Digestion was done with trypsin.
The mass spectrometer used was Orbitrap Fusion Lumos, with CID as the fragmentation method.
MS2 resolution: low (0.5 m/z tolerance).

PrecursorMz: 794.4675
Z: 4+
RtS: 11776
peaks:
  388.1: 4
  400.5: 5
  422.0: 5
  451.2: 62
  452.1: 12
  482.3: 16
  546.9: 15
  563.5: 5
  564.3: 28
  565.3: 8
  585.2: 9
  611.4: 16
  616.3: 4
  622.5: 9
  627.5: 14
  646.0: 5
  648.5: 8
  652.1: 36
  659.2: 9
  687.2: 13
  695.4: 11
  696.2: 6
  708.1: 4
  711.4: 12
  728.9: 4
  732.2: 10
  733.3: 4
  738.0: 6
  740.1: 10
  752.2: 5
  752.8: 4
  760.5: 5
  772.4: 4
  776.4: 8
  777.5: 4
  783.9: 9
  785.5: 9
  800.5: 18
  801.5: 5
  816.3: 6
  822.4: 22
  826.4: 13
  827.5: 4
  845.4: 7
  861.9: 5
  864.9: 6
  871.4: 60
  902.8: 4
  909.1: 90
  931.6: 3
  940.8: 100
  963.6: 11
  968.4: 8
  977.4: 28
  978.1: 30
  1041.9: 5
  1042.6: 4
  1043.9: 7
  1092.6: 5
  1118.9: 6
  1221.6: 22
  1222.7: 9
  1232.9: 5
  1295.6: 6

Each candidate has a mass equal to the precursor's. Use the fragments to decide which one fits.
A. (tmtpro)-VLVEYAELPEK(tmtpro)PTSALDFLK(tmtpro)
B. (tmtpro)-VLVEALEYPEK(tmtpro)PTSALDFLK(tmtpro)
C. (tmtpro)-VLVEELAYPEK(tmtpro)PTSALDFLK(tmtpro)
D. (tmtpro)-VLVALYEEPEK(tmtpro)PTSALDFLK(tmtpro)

Select D ((tmtpro)-VLVALYEEPEK(tmtpro)PTSALDFLK(tmtpro)).

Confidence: firm
Matched peaks: 451.2 y1+, 564.3 y2+, 711.4 y3+, 826.4 y4+, 1295.6 y9+, 977.4 y12++, 652.1 y12+++, 1041.9 y13++, 695.4 y13+++, 616.3 b3+, 800.5 b5+, 963.6 b6+, 482.3 b6++, 1092.6 b7+, 546.9 b7++, 1221.6 b8+, 611.4 b8++, 940.8 b11++, 931.6 b11-H2O++, 452.1 y1+ isotope, 565.3 y2+ isotope, 801.5 b5+ isotope, 827.5 y4+ isotope, 1222.7 b8+ isotope